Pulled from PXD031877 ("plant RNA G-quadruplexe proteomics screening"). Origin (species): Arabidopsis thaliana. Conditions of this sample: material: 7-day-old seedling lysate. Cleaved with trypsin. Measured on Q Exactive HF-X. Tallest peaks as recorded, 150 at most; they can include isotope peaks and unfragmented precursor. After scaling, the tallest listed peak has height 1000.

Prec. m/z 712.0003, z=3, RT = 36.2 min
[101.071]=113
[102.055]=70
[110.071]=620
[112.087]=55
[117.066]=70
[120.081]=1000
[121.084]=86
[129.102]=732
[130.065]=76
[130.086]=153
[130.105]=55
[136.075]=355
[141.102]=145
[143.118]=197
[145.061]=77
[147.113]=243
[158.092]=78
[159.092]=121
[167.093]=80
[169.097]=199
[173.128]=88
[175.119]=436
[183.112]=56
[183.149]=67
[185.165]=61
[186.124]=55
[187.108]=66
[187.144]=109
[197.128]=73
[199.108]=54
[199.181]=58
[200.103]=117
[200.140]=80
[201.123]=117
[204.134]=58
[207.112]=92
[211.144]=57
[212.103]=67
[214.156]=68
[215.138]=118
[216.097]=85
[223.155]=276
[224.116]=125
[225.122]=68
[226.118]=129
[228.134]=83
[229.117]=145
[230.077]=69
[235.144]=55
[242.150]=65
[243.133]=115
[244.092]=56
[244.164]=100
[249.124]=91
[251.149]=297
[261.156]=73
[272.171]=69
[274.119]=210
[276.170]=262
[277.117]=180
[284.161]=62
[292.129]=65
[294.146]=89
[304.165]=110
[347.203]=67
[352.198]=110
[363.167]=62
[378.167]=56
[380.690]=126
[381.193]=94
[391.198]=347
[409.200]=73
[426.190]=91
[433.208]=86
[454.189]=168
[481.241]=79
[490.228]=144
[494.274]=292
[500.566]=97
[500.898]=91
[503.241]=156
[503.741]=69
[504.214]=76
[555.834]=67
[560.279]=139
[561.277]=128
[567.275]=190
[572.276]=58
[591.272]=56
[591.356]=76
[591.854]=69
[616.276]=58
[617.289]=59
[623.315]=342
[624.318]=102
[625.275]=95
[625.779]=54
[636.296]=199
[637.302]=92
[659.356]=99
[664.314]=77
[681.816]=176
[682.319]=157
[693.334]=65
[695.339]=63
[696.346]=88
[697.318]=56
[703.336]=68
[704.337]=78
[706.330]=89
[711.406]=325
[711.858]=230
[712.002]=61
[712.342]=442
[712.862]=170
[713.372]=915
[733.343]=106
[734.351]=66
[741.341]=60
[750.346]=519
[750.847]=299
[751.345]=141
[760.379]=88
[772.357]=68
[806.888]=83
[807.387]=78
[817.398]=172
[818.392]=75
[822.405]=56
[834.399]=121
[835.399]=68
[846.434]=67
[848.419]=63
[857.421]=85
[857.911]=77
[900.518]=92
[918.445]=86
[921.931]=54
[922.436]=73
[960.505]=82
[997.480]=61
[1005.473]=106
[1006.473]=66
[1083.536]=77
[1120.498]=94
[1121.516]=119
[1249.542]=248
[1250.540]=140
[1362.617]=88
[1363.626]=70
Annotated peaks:
- Imm-F, 120.08
- Imm-H, 110.07
- y13++, 750.35
- y1, 175.12
- y5, 623.32
- y13++ isotope, 750.85
- int. IH, 251.15
- y4, 494.27
- int. IH-CO, 223.16
- y2, 276.17
- y11, 1249.54
- b3-H2O, 274.12
- int. FE, 277.12
- y12++, 681.82
- y7, 817.40
- y12++ isotope, 682.32
- y9++, 503.24
- y13++ 2nd isotope, 751.35
- y11 isotope, 1250.54
- y6++, 380.69
- int. TI, 215.14
- int. IQ(+0.98), 243.13
- int. TIH, 352.20
- int. TI-CO, 187.14
- y9, 1005.47
- y5 isotope, 624.32
- y11++, 625.28
- y10, 1120.50
- y6++ isotope, 381.19
- int. FE-CO, 249.12
- precursor-NH3+++, 706.33
- y6, 760.38
- y12, 1362.62
- Imm-F isotope, 121.08
- y8, 918.45
- y15++, 857.42
- y14++, 806.89
- int. ETIH, 481.24
- y1-NH3, 158.09
- y14++ isotope, 807.39
- b2, 145.06
- b5-H2O, 504.21
- y7++, 409.20
- y16++ isotope, 922.44
- int. TI-H2O, 197.13
- y12 isotope, 1363.63
- a2, 117.07
- Imm-E, 102.06
- y9++ isotope, 503.74
- b7, 772.36
- y3, 347.20
- y9 isotope, 1006.47
- b3, 292.13
- precursor+++, 712.00
- y13-H2O++, 741.34
- b6-H2O, 617.29
- y11-H2O++, 616.28
- int. FET, 378.17
- Imm-R-NH3, 112.09
- y11++ isotope, 625.78
- y16++, 921.93
Peptide call: GSFETIHIQ(+0.98)DSTGHEFATR [99%]
Mods: deamidation on Q9; Calculated mass: 2132.9763 Da; Precursor mass error: +1.3 ppm; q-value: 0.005; Order not fixed by the main ion series: G1-S2